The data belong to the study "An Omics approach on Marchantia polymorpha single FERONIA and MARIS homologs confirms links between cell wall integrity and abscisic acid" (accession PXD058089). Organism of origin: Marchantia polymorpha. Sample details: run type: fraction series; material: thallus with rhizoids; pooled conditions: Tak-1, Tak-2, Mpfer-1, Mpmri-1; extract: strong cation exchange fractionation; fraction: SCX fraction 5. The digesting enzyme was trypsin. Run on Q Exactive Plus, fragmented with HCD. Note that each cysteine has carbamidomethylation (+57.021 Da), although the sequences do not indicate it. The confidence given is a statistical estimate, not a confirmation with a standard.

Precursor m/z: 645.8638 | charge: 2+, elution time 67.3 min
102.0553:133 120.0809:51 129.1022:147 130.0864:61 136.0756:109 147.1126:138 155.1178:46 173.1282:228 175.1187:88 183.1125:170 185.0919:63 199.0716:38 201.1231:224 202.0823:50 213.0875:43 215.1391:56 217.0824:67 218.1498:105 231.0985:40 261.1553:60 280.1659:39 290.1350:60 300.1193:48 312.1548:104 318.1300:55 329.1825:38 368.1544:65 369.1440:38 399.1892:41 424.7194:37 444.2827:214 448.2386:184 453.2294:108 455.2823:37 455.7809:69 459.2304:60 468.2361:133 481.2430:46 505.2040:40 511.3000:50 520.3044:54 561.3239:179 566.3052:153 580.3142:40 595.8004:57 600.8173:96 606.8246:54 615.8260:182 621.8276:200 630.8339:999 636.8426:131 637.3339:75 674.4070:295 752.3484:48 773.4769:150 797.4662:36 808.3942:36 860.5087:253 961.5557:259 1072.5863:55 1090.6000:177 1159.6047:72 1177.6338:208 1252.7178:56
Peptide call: LSETSVLLTEAK
Probability correct: 99%
Competing matches: n/a
Modified residues: none
Chemical formula: C56H99N13O21
Precursor mass error: +4.0 ppm
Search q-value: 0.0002
Measured neutral mass: 1289.713 Da
Stretches of unproven order: T9-E10
Matched peaks:
- immonium E, 102.0553
- y1-H2O, 129.1022
- y1-NH3, 130.0864
- y1, 147.1126
- a2, 173.1282
- b2-H2O, 183.1125
- int SE-H2O, 199.0716
- b2, 201.1231
- int ET-H2O, 213.0875
- int LT, 215.1391
- int SE, 217.0824
- y2, 218.1498
- int ET, 231.0985
- int SET-H2O, 300.1193
- b3-H2O, 312.1548
- int SET, 318.1300
- y3-H2O, 329.1825
- y4, 448.2386
- y5, 561.3239
- y11-H2O^2+, 580.3142
- y6, 674.4070
- y7, 773.4769
- y8, 860.5087
- y9, 961.5557
- y10-H2O, 1072.5863
- y10, 1090.6000
- y11, 1177.6338